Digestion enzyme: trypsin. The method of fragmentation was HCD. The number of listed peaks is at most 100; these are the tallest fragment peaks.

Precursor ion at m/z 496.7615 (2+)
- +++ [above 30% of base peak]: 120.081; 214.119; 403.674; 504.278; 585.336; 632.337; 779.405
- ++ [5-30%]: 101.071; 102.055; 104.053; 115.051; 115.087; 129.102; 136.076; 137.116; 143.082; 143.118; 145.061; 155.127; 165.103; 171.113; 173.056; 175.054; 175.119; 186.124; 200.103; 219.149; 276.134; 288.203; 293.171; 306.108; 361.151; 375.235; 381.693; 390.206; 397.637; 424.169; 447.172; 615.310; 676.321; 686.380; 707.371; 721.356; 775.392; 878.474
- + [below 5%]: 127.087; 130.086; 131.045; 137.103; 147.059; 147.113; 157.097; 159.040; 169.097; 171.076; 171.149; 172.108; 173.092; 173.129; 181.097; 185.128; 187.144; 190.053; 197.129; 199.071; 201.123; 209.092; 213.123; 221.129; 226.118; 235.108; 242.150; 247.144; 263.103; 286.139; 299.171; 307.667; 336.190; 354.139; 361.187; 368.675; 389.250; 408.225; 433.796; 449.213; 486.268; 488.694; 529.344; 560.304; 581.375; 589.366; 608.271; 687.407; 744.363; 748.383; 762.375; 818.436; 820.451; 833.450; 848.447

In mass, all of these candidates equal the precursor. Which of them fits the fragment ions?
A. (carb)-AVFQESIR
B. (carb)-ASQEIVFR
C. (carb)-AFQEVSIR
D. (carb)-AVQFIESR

A: (carb)-AVFQESIR. Matched b and y fragment ions: 11 for A, 3 for B, 5 for C and 7 for D.

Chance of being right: 0.99
Annotated peaks: {"101.071": "imm Q", "102.055": "imm E", "115.051": "b1", "120.081": "imm F", "173.129": "internal-SI-CO", "175.119": "y1", "186.124": "a2", "201.123": "internal-SI", "214.119": "b2", "219.149": "internal-VF-CO", "247.144": "internal-VF", "276.134": "internal-FQ", "288.203": "y2", "307.667": "y5-H2O++", "361.187": "b3", "375.235": "y3", "381.693": "y6-NH3++", "390.206": "y6++", "486.268": "y4-H2O", "504.278": "y4", "615.310": "y5-NH3", "632.337": "y5", "762.375": "y6-NH3", "779.405": "y6", "878.474": "y7"}